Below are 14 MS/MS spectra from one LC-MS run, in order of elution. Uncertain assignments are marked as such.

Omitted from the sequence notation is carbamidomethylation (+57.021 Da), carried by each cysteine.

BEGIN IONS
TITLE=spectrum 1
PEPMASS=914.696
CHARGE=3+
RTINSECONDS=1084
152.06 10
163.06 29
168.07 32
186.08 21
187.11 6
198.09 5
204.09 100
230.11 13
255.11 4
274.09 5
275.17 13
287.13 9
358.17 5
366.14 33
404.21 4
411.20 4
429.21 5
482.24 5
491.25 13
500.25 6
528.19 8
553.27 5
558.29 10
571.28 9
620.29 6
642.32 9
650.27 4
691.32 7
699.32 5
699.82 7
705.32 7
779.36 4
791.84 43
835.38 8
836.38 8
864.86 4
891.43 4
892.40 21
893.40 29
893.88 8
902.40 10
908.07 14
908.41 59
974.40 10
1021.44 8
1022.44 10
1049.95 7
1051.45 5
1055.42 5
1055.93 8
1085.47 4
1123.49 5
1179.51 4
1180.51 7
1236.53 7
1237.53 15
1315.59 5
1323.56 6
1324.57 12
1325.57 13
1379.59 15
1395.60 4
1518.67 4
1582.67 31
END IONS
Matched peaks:
- y3, 404.21
- y5, 558.29
- y6, 705.32
- y8, 891.43
- y9, 1051.45
- a2, 187.11
- oxonium HexNAc-2H2O, 168.07
- oxonium HexNAc-H2O, 186.08
- oxonium HexNAc, 204.09
- oxonium HexHexNAc, 366.14
- oxonium Hex2HexNAc, 528.19
- Y1^2, 791.84
- Y1+Fuc^2, 864.86
- Y3^2, 974.40
- Y4^2, 1055.42
- Y0, 1379.59
- Y1, 1582.67
- Y4^2 13C, 1055.93
Peptide matches:
- DVN[Glycan:HexNAc2Hex5Fuc1]CSVM[Oxidation]GPQEK, 90%
Mods: an N-glycan of composition HexNAc2Hex5Fuc1 on N3 and oxidation on M7
Cleavages seen: 5 of 11

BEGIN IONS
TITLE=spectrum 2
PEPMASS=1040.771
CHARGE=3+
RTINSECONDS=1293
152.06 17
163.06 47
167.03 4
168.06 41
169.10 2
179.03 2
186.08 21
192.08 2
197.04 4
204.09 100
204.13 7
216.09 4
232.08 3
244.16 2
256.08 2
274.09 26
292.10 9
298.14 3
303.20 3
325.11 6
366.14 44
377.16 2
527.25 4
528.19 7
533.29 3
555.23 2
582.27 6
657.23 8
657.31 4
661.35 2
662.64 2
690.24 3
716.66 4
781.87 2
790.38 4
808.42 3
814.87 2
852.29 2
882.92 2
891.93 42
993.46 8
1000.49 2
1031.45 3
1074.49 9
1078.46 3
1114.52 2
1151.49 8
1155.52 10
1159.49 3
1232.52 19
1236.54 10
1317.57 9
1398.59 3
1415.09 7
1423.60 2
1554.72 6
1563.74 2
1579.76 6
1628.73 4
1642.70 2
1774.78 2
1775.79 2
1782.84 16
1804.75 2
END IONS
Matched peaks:
- y2, 204.13
- y3, 303.20
- y5, 533.29
- y6, 661.35
- y7, 808.42
- oxonium HexNAc-2H2O, 168.06
- oxonium HexNAc-H2O, 186.08
- oxonium HexNAc, 204.09
- oxonium HexHexNAc, 366.14
- oxonium Hex2HexNAc, 528.19
- Y2^3, 662.64
- Y3^3, 716.66
- Y0^2, 790.38
- Y1^2, 891.93
- Y2^2, 993.46
- Y3^2, 1074.49
- Y4^2, 1155.52
- Y5^2, 1236.54
- Y0, 1579.76
- Y1, 1782.84
Peptide matches:
- LTNNSNQFQTEVGK plus an N-glycan near 1541 Da; its composition is open, 90%

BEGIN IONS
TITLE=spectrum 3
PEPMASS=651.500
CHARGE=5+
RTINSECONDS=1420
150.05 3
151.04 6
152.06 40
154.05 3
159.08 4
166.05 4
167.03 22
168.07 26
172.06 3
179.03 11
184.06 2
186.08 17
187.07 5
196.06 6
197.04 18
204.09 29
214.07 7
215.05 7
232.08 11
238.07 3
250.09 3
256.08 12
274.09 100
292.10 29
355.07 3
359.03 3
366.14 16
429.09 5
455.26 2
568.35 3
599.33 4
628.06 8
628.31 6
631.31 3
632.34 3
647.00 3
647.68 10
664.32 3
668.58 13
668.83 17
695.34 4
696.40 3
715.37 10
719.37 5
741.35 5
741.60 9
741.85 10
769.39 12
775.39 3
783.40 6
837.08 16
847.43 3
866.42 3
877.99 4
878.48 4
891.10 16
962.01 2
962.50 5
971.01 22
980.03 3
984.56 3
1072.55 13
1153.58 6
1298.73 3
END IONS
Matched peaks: none made
Peptide matches: not identified

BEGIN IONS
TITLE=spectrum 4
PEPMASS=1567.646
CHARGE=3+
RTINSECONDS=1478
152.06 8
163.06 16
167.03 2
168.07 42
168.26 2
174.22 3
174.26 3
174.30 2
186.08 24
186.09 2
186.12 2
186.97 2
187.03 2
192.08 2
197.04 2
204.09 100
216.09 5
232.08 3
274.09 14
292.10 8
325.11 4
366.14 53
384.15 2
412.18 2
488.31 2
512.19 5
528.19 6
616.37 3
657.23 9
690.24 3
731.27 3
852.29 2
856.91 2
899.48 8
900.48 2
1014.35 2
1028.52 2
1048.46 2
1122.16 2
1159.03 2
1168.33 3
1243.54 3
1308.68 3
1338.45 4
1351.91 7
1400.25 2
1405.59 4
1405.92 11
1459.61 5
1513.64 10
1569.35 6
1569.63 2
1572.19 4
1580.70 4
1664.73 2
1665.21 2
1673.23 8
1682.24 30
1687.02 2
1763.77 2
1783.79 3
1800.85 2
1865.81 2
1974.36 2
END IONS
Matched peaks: none made
Peptide matches: not identified

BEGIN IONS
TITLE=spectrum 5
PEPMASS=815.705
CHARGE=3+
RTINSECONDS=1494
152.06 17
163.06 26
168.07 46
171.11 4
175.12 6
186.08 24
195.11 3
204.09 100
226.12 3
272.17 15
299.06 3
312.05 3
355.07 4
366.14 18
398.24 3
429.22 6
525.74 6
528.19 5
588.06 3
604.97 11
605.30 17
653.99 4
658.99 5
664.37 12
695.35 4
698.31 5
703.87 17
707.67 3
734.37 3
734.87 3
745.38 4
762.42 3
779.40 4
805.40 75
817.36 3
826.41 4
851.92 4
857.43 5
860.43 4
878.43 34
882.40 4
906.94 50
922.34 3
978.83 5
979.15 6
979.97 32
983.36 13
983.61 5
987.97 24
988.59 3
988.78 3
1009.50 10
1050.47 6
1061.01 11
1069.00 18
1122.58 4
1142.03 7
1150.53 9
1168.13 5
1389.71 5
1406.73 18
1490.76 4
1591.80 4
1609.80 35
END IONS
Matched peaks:
- y1, 175.12
- y2, 272.17
- y5, 664.37
- y6, 779.40
- y8, 1009.50
- y9, 1122.58
- b2, 171.11
- b4, 398.24
- oxonium HexNAc-2H2O, 168.07
- oxonium HexNAc-H2O, 186.08
- oxonium HexNAc, 204.09
- oxonium HexHexNAc, 366.14
- oxonium Hex2HexNAc, 528.19
- Y2^3, 604.97
- Y3^3, 658.99
- Y0^2, 703.87
- Y1^2, 805.40
- Y1+Fuc^2, 878.43
- Y2^2, 906.94
- Y2+Fuc^2, 979.97
- Y3^2, 987.97
- Y4^2, 1069.00
- Y0, 1406.73
- Y1, 1609.80
- Y2^3 13C, 605.30
Peptide matches:
- GLN[Glycan:HexNAc2Hex3Fuc1]LTEDTYKPR, 90%
Mods: an N-glycan of composition HexNAc2Hex3Fuc1 on N3
Cleavages seen: 7 of 11

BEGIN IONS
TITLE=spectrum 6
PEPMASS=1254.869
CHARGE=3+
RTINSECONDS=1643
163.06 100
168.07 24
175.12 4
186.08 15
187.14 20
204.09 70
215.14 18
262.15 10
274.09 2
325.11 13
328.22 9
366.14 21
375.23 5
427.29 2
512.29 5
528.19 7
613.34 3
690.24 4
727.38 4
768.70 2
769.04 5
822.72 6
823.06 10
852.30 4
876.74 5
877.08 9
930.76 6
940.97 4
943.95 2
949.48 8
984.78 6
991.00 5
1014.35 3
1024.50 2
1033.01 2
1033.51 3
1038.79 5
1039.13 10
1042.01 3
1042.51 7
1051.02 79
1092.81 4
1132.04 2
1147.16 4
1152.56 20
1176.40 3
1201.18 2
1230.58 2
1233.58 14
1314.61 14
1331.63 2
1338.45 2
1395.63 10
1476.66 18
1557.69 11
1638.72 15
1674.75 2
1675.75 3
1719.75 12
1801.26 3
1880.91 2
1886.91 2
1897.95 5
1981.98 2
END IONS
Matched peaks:
- y1, 175.12
- y2, 262.15
- y3, 375.23
- y4, 512.29
- y5, 613.34
- y6, 727.38
- b2, 215.14
- b3, 328.22
- b4, 427.29
- a2, 187.14
- oxonium HexNAc-2H2O, 168.07
- oxonium HexNAc-H2O, 186.08
- oxonium HexNAc, 204.09
- oxonium HexHexNAc, 366.14
- oxonium Hex2HexNAc, 528.19
- Y2^3, 768.70
- Y3^3, 822.72
- Y4^3, 876.74
- Y5^3, 930.76
- Y0^2, 949.48
- Y1^2, 1051.02
- Y2^2, 1152.56
- Y3^2, 1233.58
- Y4^2, 1314.61
- Y5^2, 1395.63
- Y0, 1897.95
- Y2^3 13C, 769.04
- Y3^3 13C, 823.06
- Y4^3 13C, 877.08
Peptide matches:
- TILVDNNTWNNTHISR and an N-glycan of composition HexNAc2Hex9 (+1864.634 Da), position not fixed by the fragments, 90%

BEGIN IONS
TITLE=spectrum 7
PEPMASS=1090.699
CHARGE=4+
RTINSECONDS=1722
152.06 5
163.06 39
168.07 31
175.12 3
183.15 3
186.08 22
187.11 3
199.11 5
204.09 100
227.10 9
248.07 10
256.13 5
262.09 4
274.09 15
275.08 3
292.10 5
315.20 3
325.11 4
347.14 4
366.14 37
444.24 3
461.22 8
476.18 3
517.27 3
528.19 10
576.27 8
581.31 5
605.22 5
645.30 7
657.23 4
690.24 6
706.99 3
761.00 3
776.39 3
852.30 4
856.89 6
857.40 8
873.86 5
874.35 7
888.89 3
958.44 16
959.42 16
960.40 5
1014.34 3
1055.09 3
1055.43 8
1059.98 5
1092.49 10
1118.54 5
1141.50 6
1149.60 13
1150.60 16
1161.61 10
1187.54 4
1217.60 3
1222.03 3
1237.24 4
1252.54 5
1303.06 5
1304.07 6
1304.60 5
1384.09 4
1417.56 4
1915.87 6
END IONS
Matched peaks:
- y1, 175.12
- y5, 576.27
- y7, 776.39
- y10, 1118.54
- y11, 1217.60
- b2, 262.09
- b6-CH4SO, 645.30
- oxonium HexNAc-2H2O, 168.07
- oxonium HexNAc-H2O, 186.08
- oxonium HexNAc, 204.09
- oxonium HexHexNAc, 366.14
- oxonium Hex2HexNAc, 528.19
- Y2^3, 706.99
- Y3^3, 761.00
- Y0^2, 856.89
- Y1^2, 958.44
- Y2^2, 1059.98
- Y4^2, 1222.03
- Y5^2, 1303.06
- Y1, 1915.87
- Y0^2 13C, 857.40
Peptide matches:
- NM[Oxidation]SFVNDLTVTQDGR carrying about 2645 Da of N-glycan of unsettled composition, taking the precursor as the M+2 isotope peak, 90%

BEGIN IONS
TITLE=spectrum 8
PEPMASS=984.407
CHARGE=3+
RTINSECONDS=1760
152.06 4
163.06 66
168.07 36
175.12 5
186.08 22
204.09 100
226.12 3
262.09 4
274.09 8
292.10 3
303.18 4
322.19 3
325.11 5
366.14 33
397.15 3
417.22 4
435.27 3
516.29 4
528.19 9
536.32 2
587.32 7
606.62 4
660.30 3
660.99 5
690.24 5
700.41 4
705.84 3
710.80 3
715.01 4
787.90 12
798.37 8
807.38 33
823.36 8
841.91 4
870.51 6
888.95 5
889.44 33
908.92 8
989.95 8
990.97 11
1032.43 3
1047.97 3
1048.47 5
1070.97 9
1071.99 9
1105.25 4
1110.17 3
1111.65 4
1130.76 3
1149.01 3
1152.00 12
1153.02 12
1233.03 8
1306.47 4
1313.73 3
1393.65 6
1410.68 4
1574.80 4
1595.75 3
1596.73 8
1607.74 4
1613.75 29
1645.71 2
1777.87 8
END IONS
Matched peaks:
- y1, 175.12
- y2, 322.19
- y3, 435.27
- y4, 536.32
- b4-NH3, 397.15
- oxonium HexNAc-2H2O, 168.07
- oxonium HexNAc-H2O, 186.08
- oxonium HexNAc, 204.09
- oxonium HexHexNAc, 366.14
- oxonium Hex2HexNAc, 528.19
- Y3^3, 660.30
- Y0^2, 705.84
- Y1^2, 807.38
- Y2^2, 908.92
- Y3^2, 989.95
- Y4^2, 1070.97
- Y5^2, 1152.00
- Y0, 1410.68
- Y1, 1613.75
Peptide matches:
- QNNGAFNETLFR plus an N-glycan near 1541 Da; its composition is open, 90%

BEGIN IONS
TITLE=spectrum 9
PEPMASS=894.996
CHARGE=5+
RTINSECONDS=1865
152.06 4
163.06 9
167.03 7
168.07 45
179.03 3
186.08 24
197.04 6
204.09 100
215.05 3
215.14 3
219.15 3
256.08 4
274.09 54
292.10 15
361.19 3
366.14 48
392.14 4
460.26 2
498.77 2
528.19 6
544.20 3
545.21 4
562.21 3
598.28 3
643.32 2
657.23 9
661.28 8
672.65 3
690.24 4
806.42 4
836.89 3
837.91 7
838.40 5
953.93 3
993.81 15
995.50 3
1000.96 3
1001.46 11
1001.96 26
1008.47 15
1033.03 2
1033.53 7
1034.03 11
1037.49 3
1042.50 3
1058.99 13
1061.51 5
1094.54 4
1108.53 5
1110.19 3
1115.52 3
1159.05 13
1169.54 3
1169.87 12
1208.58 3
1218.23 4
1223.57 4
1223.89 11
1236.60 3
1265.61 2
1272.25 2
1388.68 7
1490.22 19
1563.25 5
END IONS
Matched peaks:
- y7, 806.42
- y14^2, 837.91
- y17^2, 1008.47
- y17^3, 672.65
- y18^2, 1058.99
- y19^2, 1108.53
- y20^2, 1159.05
- y21^2, 1208.58
- y22^2, 1265.61
- b3, 361.19
- b4, 460.26
- a2, 219.15
- oxonium HexNAc-2H2O, 168.07
- oxonium HexNAc-H2O, 186.08
- oxonium HexNAc, 204.09
- oxonium NeuAc-H2O, 274.09
- oxonium NeuAc, 292.10
- oxonium HexHexNAc, 366.14
- oxonium Hex2HexNAc, 528.19
- oxonium HexHexNAcNeuAc, 657.23
- Y3^4, 836.89
- Y1^3, 993.81
- Y1+Fuc^3, 1042.50
- Y2^3, 1061.51
- Y2+Fuc^3, 1110.19
- Y3^3, 1115.52
- Y4^3, 1169.54
- Y5^3, 1223.57
- Y0^2, 1388.68
- Y1^2, 1490.22
- Y1+Fuc^2, 1563.25
- LT internal, 215.14
- Y4^3 13C, 1169.87
- Y5^3 13C, 1223.89
Peptide matches:
- FVNVTVTPEDQCRPNNVCTGVLTR + an N-glycan of composition HexNAc3Hex4Fuc1NeuAc1 (+1694.603 Da) (site open), 90%

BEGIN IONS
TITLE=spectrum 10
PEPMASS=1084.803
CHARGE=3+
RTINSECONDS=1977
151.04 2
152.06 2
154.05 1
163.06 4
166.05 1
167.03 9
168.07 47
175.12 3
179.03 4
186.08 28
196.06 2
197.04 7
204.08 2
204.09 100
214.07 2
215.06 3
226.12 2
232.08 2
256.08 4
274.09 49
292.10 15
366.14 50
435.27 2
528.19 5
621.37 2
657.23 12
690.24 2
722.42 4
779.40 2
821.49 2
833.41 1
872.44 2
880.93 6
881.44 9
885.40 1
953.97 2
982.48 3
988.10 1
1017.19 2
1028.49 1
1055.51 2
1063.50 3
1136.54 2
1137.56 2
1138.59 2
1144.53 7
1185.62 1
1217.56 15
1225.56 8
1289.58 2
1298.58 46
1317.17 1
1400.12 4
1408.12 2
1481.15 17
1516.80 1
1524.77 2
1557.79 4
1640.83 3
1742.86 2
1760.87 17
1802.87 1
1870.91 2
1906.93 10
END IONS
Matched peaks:
- y1, 175.12
- y3, 435.27
- y5, 621.37
- y6, 722.42
- y10, 1185.62
- oxonium HexNAc-2H2O, 168.07
- oxonium HexNAc-H2O, 186.08
- oxonium HexNAc, 204.09
- oxonium NeuAc-H2O, 274.09
- oxonium NeuAc, 292.10
- oxonium HexHexNAc, 366.14
- oxonium Hex2HexNAc, 528.19
- oxonium HexHexNAcNeuAc, 657.23
- Y0^2, 779.40
- Y1^2, 880.93
- Y1+Fuc^2, 953.97
- Y2^2, 982.48
- Y2+Fuc^2, 1055.51
- Y3^2, 1063.50
- Y4^2, 1144.53
- Y5^2, 1225.56
- Y0, 1557.79
- Y1, 1760.87
- Y1+Fuc, 1906.93
- Y1^2 13C, 881.44
Peptide matches:
- EDKSYN[Glycan:HexNAc3Hex4Fuc1NeuAc1]VTSVLFR, 90%
Mods: an N-glycan of composition HexNAc3Hex4Fuc1NeuAc1 on N6
Cleavages seen: 5 of 12

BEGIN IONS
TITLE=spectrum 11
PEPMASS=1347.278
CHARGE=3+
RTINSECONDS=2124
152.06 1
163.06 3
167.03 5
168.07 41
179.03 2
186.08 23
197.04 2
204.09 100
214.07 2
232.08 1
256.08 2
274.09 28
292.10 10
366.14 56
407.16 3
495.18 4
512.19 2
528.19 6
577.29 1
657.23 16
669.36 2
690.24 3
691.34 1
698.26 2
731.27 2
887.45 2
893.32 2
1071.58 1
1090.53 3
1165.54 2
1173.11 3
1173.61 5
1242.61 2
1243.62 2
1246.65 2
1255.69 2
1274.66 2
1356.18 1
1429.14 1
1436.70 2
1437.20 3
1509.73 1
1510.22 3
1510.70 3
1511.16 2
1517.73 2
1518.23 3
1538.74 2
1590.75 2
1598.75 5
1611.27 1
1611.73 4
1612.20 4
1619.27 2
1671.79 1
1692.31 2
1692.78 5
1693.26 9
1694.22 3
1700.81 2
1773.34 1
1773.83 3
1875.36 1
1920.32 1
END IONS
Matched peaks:
- y6, 577.29
- y7, 691.34
- y9, 887.45
- y13, 1243.62
- b11, 1071.58
- b13, 1255.69
- b7-H2O, 669.36
- oxonium HexNAc-2H2O, 168.07
- oxonium HexNAc-H2O, 186.08
- oxonium HexNAc, 204.09
- oxonium NeuAc-H2O, 274.09
- oxonium NeuAc, 292.10
- oxonium HexHexNAc, 366.14
- oxonium HexHexNAcFuc, 512.19
- oxonium Hex2HexNAc, 528.19
- oxonium HexHexNAcNeuAc, 657.23
- Y1^2, 1173.11
- Y2^2, 1274.66
- Y4^2, 1436.70
- Y5^2, 1517.73
- Y1^2 13C, 1173.61
- Y4^2 13C, 1437.20
- Y5^2 13C, 1518.23
Peptide matches:
- SLTQGSLIVGDLAPVN[Glycan:HexNAc4Hex4Fuc1NeuAc1]GTSQGK, 90%
Mods: an N-glycan of composition HexNAc4Hex4Fuc1NeuAc1 on N16
Cleavages seen: 5 of 21

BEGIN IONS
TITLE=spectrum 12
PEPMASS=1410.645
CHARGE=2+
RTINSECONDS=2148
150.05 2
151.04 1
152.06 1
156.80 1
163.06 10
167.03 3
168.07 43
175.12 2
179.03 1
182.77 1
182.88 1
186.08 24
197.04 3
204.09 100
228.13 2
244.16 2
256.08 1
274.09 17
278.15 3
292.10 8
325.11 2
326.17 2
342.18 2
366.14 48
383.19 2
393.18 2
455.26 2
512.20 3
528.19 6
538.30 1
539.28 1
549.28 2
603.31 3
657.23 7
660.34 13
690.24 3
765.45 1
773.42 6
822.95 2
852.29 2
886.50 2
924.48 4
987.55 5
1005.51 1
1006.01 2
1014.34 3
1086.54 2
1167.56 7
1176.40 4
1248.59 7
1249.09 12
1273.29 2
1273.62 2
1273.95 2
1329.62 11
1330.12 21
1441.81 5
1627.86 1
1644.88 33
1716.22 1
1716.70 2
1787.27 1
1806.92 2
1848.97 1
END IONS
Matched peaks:
- y2, 278.15
- y3, 393.18
- y5, 603.31
- y6, 660.34
- y7, 773.42
- y8, 886.50
- y9, 987.55
- b2, 228.13
- b3, 342.18
- b4, 455.26
- b5-H2O, 538.30
- b5-NH3, 539.28
- b7-NH3, 765.45
- oxonium HexNAc-2H2O, 168.07
- oxonium HexNAc-H2O, 186.08
- oxonium HexNAc, 204.09
- oxonium HexHexNAc, 366.14
- oxonium Hex2HexNAc, 528.19
- Y1^2, 822.95
- Y2^2, 924.48
- Y3^2, 1005.51
- Y4^2, 1086.54
- Y5^2, 1167.56
- Y0, 1441.81
- Y1, 1644.88
- PLD internal, 326.17
- GPLD internal, 383.19
- Y3^2 13C, 1006.01
Peptide matches:
- LNNITIIGPLDMK carrying about 1378 Da of N-glycan of unsettled composition, 90%

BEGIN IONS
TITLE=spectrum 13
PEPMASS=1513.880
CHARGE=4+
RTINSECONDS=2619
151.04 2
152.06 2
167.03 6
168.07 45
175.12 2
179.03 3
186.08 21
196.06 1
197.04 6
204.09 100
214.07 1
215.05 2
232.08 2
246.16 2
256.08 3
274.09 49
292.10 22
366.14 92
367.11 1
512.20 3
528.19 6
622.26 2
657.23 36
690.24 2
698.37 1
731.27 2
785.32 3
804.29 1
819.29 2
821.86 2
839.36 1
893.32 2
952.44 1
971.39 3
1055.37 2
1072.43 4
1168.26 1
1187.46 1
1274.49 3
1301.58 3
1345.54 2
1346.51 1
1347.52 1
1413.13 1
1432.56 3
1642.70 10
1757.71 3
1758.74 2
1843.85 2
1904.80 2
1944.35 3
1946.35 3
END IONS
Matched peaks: none made
Peptide matches: unidentified

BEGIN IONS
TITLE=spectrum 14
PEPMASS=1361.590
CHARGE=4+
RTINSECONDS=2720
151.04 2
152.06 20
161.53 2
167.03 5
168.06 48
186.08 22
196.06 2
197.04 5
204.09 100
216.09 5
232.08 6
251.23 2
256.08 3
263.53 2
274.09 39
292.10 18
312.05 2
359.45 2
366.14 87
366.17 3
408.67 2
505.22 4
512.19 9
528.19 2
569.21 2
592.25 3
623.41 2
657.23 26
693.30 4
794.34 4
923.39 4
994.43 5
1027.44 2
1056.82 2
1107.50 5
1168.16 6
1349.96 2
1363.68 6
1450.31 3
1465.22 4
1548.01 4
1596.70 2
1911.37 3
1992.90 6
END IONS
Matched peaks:
- y4, 505.22
- y5, 592.25
- y6, 693.30
- y7, 794.34
- y8, 923.39
- y9, 994.43
- y10, 1107.50
- oxonium HexNAc-2H2O, 168.06
- oxonium HexNAc-H2O, 186.08
- oxonium HexNAc, 204.09
- oxonium NeuAc-H2O, 274.09
- oxonium NeuAc, 292.10
- oxonium HexHexNAc, 366.14
- oxonium HexHexNAcFuc, 512.19
- oxonium Hex2HexNAc, 528.19
- oxonium HexHexNAcNeuAc, 657.23
- Y1^2, 1363.68
- Y2^2, 1465.22
Peptide matches:
- ADDKFVN[Glycan:HexNAc6Hex6Fuc1NeuAc2]VTIVTILAETTSDNEK with an M+1 precursor, 90%
Mods: an N-glycan of composition HexNAc6Hex6Fuc1NeuAc2 on N7
Cleavages seen: 7 of 22

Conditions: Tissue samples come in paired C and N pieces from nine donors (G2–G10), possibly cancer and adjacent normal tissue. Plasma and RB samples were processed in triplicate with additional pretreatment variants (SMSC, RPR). For digestion, trypsin was used. Spectra were acquired by HCD fragmentation.